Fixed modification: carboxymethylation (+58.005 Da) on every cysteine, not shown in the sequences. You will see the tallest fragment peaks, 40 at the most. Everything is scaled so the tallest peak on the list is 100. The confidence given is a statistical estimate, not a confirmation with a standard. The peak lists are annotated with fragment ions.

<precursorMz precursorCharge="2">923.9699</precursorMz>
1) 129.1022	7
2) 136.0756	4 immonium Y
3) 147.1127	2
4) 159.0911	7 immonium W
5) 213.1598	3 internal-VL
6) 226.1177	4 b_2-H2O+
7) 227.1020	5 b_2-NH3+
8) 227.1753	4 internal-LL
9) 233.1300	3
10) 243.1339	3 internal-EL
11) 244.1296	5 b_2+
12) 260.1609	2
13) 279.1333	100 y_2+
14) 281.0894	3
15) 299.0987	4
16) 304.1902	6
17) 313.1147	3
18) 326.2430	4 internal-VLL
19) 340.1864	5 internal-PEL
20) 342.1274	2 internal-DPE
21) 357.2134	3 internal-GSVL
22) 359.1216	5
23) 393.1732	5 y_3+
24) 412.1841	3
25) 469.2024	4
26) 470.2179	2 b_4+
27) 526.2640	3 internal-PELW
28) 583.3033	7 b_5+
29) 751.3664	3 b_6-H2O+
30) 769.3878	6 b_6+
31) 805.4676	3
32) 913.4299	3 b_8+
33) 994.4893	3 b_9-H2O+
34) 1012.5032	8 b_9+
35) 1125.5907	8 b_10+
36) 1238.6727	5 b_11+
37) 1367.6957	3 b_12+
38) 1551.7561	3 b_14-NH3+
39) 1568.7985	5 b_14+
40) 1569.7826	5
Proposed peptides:
#1 KDPELWGSVLLESNPY (99%)
Theoretical neutral mass: 1845.9149 Da; Mass error: +5.6 ppm; Bonds covered: 11 of 15; Neutral mass: 1845.925 Da; Residues the ladder does not order: K1-D2, P3-E4, G7-S8, P15-Y16

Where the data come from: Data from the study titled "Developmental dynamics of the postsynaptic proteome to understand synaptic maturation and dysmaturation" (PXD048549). The study covers Callithrix jacchus and Mus musculus. Experimental condition: health: normal; time: adult; extract: postsynaptic density fraction. Proteins were digested with trypsin. Data were collected with HCD fragmentation on Q Exactive HF-X.